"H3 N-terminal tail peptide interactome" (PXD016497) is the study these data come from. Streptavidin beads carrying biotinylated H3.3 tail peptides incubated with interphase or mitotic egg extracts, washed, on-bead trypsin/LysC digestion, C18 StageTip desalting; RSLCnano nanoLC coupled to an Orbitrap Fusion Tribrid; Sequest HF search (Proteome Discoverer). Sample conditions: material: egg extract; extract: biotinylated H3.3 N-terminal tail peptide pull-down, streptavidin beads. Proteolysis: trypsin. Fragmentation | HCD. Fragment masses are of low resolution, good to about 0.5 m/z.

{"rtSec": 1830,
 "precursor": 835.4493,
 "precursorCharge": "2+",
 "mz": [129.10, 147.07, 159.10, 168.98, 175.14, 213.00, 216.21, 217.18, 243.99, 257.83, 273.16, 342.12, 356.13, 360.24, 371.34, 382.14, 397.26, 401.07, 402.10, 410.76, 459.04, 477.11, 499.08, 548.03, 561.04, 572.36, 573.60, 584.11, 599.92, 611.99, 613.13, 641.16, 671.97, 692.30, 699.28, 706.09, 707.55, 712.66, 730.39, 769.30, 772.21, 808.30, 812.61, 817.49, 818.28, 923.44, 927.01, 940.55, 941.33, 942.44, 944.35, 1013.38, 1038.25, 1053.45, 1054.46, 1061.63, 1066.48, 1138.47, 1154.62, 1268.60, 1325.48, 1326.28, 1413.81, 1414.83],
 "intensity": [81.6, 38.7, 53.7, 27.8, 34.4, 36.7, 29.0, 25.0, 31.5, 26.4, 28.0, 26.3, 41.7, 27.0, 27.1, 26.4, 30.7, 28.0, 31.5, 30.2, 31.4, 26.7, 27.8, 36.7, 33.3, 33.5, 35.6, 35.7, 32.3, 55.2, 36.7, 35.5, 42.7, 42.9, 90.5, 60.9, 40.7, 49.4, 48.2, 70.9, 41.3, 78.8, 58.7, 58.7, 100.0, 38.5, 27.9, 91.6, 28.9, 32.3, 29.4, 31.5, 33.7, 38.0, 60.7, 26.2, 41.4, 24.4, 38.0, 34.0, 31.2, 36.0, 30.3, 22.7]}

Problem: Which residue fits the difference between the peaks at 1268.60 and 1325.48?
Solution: The gap equals 56.88 and corresponds to glycine (G), which has a residue mass of 57.02.

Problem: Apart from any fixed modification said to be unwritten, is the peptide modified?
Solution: Nope.

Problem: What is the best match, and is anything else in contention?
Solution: TGVSGNTIQLSTNHIK (0.99)

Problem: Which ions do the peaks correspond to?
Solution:
129.10,y1-18
147.07,y1
159.10,b2
257.83,b3
397.26,y3
402.10,b5
499.08,b6-17
699.28,y6
730.39,b8
812.61,y7
940.55,y8
1053.45,y9
1154.62,y10
1268.60,y11
1325.48,y12